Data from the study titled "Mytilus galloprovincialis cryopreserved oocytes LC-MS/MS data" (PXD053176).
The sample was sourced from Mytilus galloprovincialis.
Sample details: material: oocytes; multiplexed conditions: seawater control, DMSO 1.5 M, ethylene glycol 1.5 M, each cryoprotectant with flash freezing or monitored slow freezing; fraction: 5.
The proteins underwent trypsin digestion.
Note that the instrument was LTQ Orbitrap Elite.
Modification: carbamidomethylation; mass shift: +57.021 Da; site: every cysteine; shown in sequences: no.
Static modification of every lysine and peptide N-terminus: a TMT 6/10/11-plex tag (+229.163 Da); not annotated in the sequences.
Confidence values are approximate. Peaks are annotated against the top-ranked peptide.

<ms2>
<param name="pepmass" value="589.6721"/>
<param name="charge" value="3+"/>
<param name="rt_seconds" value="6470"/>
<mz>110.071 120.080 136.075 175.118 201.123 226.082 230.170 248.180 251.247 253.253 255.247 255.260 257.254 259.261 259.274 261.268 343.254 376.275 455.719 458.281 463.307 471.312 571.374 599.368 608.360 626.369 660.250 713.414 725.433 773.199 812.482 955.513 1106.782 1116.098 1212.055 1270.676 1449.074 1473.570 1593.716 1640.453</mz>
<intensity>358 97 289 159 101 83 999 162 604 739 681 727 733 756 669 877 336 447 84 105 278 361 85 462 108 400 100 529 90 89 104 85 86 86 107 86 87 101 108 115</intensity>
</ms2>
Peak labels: y1+ +K at 376.275 | y2+ +S at 463.307 | y3+ +Y at 626.369 | y4+ +V at 725.433 | b1+ +L at 343.254 | b2+ +Q at 471.312 | b3+ +Q at 599.368 | b4+ +N at 713.414 | b5+ +V at 812.482 | y3-H2O+ at 608.360 | a3+ at 571.374 | imm. Y at 136.075 | whole tag at 230.170
First choice: LQQNVTEVYSK (prob. 0.99)
PTMs: only the fixed ones
Elemental formula: C73[13C]8H133N17[15N]2O24
Theoretical neutral mass: 1765.9980 Da
Precursor error: -2.0 ppm
Bond coverage: 9 of 10
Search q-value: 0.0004
Neutral mass: 1765.994 Da
Order not fixed by the main ion series: T6-E7